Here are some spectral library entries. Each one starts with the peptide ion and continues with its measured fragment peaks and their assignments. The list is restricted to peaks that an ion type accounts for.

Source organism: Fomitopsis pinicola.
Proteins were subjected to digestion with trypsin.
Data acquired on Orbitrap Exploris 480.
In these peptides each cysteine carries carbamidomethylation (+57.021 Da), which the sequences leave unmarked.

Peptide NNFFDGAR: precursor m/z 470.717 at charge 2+
[120.081,75] [Imm-F]
[158.094,29] [y1-NH3]
[175.119,59] [y1]
[201.098,16] [a2]
[212.067,32] [b2-NH3]
[229.093,36] [b2]
[303.177,100] [y3]
[418.205,63] [y4]
[565.274,92] [y5]
[712.344,59] [y6]
[809.362,15] [y7-NH3]
Confidence in the match: 99%